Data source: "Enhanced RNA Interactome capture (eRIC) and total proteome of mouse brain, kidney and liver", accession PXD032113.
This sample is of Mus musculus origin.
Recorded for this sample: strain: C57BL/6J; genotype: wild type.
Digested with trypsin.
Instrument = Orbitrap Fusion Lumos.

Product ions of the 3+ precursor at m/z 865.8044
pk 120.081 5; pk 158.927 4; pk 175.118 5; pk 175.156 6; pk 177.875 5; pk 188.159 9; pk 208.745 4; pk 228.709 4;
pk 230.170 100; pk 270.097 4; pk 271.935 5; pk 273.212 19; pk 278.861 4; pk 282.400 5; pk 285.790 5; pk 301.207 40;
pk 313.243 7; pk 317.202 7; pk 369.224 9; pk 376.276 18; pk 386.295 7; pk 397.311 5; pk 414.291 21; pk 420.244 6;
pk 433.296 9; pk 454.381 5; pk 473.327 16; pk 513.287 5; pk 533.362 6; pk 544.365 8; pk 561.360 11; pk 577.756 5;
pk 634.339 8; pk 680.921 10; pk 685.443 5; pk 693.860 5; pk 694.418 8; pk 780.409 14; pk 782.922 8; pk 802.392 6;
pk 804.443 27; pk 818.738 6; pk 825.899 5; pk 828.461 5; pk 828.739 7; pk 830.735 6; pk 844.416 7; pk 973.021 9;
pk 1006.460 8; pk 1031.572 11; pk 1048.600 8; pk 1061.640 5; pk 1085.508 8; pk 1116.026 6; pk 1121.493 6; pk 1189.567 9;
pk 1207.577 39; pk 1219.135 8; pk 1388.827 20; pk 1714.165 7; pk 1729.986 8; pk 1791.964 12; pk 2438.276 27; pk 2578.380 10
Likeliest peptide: (+229.16)-ALFQDVQK(+229.16)PSQDEW(+31.99)GK(+229.16)
P(correct): 90%
PTMs: a TMT 6/10/11-plex tag on the N-terminus, a TMT 6/10/11-plex tag on K8, dioxidation on W14 and a TMT 6/10/11-plex tag on K16
Molecular formula: C108[13C]12H186N25[15N]3O35
Monoisotopic mass: 2594.3949 Da
Precursor mass error: -1.4 ppm
Matched intensity: 58%
Bonds covered: 10 of 15
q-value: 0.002
Observed mass: 2594.391 Da
Matched peaks: {"F immonium": 120.081, "cleaved tag": 230.170, "a1": 273.212, "b1": 301.207, "y1": 376.276, "a2": 386.295, "b2": 414.291, "y2": 433.296, "a3": 533.362, "b3": 561.360, "y3-NH3": 634.339, "y4": 780.409, "y9++": 782.922, "b5": 804.443, "b13++": 973.021, "y6-NH3": 1006.460, "b7": 1031.572, "y8-H2O": 1189.567, "y8": 1207.577, "b8": 1388.827, "y11": 1791.964}